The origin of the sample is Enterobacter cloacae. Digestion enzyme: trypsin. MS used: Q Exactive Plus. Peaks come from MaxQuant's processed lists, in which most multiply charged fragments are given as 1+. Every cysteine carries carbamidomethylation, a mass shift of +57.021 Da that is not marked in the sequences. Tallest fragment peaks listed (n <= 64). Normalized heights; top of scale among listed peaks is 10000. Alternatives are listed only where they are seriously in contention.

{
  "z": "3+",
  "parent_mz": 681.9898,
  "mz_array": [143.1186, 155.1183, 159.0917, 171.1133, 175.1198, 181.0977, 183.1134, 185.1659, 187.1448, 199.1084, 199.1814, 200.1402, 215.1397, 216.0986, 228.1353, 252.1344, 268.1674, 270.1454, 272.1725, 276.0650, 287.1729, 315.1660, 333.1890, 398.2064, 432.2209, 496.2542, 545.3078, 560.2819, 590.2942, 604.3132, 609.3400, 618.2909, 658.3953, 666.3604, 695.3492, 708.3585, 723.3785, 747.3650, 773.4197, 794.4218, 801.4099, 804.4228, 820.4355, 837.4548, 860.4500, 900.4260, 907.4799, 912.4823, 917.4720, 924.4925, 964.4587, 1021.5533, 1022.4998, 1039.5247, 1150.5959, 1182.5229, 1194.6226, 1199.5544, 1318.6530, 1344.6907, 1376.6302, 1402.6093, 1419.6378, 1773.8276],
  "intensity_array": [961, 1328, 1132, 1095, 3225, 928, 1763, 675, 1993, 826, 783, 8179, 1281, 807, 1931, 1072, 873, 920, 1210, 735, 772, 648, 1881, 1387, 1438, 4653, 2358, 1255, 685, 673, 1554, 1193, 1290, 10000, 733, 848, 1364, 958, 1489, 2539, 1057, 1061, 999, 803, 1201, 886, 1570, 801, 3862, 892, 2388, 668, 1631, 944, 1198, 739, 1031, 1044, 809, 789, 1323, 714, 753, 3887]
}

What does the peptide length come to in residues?
Its length is 18 residues.

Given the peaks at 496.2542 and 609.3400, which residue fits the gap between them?
The step is 113.0858; leucine or isoleucine (L/I) has residue mass 113.0841 and matches it.

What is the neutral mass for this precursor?
It comes to 2042.948 Da, via (m/z − 1.00728) × 3.

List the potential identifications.
1. NLPTAQGYCDSK[Carbamyl]GLYSAR - high

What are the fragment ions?
  143.1186 int(GL-CO)
  171.1133 int(GL)
  175.1198 y1
  181.0977 int(PT-H2O)
  199.1084 int(PT)
  200.1402 a2
  228.1353 b2
  252.1344 int(PTA-H2O)
  270.1454 int(PTA)
  276.0650 int(CD)
  333.1890 y3
  398.2064 int(PTAQ)
  496.2542 y4
  609.3400 y5
  618.2909 int(PTAQGY)
  666.3604 y6
  820.4355 y7-NH3
  837.4548 y7
  924.4925 y8
  1022.4998 y9-NH3
  1039.5247 y9
  1182.5229 y10-NH3
  1199.5544 y10
  1402.6093 y12-NH3
  1419.6378 y12

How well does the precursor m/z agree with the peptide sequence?
The theoretical value, m/z 681.9899, yields a relative error of -0.2 ppm.